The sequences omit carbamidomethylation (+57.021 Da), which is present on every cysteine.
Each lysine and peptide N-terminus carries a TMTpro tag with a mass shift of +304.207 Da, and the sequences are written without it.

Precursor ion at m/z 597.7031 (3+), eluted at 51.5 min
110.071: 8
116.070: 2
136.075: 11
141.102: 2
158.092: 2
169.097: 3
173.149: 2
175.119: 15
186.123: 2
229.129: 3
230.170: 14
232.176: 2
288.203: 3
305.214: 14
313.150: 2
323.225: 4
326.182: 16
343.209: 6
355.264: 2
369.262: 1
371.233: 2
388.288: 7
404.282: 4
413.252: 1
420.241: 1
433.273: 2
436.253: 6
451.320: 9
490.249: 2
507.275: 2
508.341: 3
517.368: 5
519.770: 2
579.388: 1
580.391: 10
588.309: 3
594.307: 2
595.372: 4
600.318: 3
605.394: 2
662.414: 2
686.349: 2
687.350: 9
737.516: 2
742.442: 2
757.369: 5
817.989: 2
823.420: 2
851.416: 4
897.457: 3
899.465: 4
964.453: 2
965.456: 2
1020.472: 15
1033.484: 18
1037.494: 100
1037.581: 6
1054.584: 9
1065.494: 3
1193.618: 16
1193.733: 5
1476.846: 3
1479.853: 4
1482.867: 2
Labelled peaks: 451.320: y1 +K | 508.341: y2 +G | 595.372: y3 +S | 742.442: y4 +F | 1054.584: y7 +PSQ | 737.516: b1 +K | 369.262: b1++ | 305.214: tag ion
Suggested sequence: KPSQFSGK, probability 0.90
Mods: only the fixed ones
Molecular formula: C63[13C]21H138N14[15N]6O21
Calculated mass: 1790.0872 Da
Error: +0.1 ppm
Matched intensity: 11%
From protein: Transmembrane protein 131 (Tmem131, O70472)
Position in protein: 398-405
Organism: Mus musculus
Measured neutral mass: 1790.087 Da
Residues the ladder does not order: P2-Q4

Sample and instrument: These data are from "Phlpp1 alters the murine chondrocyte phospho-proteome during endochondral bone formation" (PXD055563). Source species: Mus musculus. The sample: material: chondrocytes; extract: total protein (unenriched); fraction: 08. Peptides were generated by digestion with trypsin. Recorded on Orbitrap Fusion Lumos.